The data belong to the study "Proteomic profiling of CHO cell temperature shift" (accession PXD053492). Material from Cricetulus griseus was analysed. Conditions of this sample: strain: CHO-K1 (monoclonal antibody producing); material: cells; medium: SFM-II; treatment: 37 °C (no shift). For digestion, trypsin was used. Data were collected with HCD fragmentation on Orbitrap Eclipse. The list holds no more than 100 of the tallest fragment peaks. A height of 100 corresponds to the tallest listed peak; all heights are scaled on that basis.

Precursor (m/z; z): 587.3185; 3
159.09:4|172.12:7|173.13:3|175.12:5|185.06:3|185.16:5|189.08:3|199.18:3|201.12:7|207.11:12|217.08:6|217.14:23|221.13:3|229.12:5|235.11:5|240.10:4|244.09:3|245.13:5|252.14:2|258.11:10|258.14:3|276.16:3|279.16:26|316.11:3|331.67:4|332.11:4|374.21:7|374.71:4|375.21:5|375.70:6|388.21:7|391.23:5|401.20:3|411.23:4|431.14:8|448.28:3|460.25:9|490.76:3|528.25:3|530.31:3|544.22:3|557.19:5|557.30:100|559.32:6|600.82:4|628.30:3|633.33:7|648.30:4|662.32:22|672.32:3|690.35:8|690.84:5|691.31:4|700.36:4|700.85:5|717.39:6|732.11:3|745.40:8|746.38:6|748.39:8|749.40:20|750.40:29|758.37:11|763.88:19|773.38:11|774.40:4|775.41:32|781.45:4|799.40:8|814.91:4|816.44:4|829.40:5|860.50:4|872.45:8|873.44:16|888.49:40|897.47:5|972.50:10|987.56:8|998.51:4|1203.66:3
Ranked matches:
* YRVQDILVTDPPTSR [0.90]
Mods: none | Elemental formula: C77H126N22O25 | Monoisotopic mass: 1758.9264 Da | Backbone bonds with an ion: 8 of 14 | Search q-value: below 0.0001
Labelled peaks:
557.30: y5+
888.49: b7+
775.41: b6+
279.16: y5++
662.32: b5+
773.38: y7+
460.25: y4+
987.56: b8+
872.45: y8+
388.21: b6++
201.12: internal VT
217.08: internal TD
229.12: internal DI
175.12: y1+
331.67: b5++
860.50: a7+
173.13: internal VT-CO
672.32: y6+
244.09: internal QD